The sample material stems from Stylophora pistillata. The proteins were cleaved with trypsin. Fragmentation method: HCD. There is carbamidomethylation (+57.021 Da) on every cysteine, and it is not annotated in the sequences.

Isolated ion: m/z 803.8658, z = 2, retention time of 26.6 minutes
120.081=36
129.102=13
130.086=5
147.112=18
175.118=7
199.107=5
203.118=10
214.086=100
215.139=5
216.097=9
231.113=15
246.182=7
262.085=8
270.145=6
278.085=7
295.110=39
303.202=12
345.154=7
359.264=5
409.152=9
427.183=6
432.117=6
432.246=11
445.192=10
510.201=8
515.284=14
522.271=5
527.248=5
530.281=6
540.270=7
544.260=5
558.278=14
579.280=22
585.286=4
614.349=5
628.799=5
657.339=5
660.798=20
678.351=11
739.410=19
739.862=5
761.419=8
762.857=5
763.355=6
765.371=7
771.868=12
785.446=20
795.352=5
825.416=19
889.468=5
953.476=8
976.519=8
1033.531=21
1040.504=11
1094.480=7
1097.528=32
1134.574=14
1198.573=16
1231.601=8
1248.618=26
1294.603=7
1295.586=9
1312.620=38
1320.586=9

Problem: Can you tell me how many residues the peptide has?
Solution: 14 residues in total.

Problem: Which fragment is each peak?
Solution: 147.112 y1 +K | 246.182 y2 +V | 303.202 y3 +G | 432.246 y4 +E | 579.280 y5 +M(ox) | 678.351 y6 +V | 825.416 y7 +F | 953.476 y8 +Q | 1040.504 y9 +S | 1097.528 y10 +G | 1198.573 y11 +T | 1312.620 y12 +N | 295.110 b2 +FM(ox) | 409.152 b3 +N | 510.201 b4 +T | 129.102 y1-H2O | 130.086 y1-NH3 | 515.284 y5-CH4SO | 614.349 y6-CH4SO | 761.419 y7-CH4SO | 1033.531 y10-CH4SO | 1134.574 y11-CH4SO | 1248.618 y12-CH4SO | 1294.603 y12-H2O | 1295.586 y12-NH3 | 231.113 b2-CH4SO | 345.154 b3-CH4SO | 771.868 p-CH4SO 2+ | 795.352 p-NH3 2+ | 216.097 int(NT) | 262.085 int(M(ox)N) | 120.081 immonium F

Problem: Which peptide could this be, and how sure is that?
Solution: FM(ox)NTGSQFVM(ox)EGVK [0.99]

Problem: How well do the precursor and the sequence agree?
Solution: The error is +0.2 ppm relative to the theoretical m/z of 803.8656.

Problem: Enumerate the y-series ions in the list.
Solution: y1, y2, y3, y4, y5, y6, y7, y8, y9, y10, y11 and y12.